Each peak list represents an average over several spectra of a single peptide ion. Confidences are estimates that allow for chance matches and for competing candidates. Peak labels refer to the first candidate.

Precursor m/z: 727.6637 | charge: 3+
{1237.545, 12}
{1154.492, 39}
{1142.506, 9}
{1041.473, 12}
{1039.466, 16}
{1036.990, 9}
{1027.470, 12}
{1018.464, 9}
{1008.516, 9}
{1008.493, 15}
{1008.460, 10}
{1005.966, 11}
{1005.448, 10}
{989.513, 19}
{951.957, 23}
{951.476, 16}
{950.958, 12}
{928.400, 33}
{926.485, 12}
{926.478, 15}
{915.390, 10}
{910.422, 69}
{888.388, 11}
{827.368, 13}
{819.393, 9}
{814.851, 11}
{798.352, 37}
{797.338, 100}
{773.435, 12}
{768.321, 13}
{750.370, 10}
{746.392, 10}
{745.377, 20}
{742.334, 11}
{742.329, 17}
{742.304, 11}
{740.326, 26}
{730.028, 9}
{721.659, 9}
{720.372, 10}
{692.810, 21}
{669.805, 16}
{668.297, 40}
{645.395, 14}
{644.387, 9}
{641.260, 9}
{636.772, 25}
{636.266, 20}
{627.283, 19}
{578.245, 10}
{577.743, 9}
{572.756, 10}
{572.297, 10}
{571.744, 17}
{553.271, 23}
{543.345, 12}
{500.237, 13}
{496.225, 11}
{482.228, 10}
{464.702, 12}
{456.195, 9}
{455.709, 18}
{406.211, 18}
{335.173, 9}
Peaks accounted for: 335.173 y3, 406.211 y4, 553.271 y5, 668.297 y6, 797.338 y7, 910.422 y8, 455.709 y8++, 1039.466 y9, 1154.492 y10, 577.743 y10++, 627.283 y11++, 641.260 b7, 740.326 b8, 827.368 b9, 928.400 b10, 464.702 b10++, 1027.470 b11, 1142.506 b12, 571.744 b12++, 636.266 b13++, 692.810 b14++, 814.851 b16++, 888.388 b17++, 456.195 b10-NH3++, 915.390 b18-NH3++, 721.659 prec-H2O+++, 578.245 y10++ 13C, 636.772 b13++ 13C, 798.352 y7 13C
Rank 1: SSSNHAGVSTVDELEDFAMGK [very strong]
Molecular formula: C90H141N25O36S
Intensity explained: 60%
Backbone bonds with an ion: 12 of 20

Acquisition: This sample is of Zea mays origin. Frag. method: CID.